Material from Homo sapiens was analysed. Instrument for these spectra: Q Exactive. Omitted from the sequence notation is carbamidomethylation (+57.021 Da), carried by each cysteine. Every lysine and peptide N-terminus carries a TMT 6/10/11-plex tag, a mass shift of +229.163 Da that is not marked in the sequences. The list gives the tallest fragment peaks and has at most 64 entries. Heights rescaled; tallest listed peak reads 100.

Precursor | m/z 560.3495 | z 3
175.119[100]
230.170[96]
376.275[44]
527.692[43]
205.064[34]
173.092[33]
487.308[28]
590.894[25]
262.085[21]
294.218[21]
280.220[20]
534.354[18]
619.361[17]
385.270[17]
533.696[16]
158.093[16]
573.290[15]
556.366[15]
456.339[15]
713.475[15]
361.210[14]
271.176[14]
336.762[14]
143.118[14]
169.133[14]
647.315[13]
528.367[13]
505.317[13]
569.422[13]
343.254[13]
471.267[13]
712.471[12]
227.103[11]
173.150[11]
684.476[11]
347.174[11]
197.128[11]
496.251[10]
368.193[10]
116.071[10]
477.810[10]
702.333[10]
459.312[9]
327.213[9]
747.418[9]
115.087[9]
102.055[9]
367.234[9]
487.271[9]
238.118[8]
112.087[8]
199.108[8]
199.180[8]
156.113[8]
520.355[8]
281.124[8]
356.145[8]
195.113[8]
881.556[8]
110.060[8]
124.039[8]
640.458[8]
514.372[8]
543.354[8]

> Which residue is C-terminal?
Arginine (R)

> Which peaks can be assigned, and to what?
y1 +R 175.119, y4 +LII 514.372, y6 +GI 684.476, b1(2+) +K 294.218, y1-17 158.093, y2-17 271.176, y8-98 881.556, b3-98(2+) 385.270, b5-98(2+) 477.810, b6-98(2+) 534.354, b7-98(2+) 590.894, precursor-98(3+) 527.692, imm(R-17) 112.087, cleaved tag 230.170

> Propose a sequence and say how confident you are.
KLS[Phospho]QGILIIR
Match confidence: very strong, 99%
Other contenders: n/a

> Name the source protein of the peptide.
Probable splicing factor YJU2B (YJU2B, P13994), residues 38 to 47.

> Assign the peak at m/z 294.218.
The peak at m/z 294.218 is the ion b1(2+), which here means the first residue (K), charge 2+.

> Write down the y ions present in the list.
y1, y4 and y6.

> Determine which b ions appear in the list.
b1.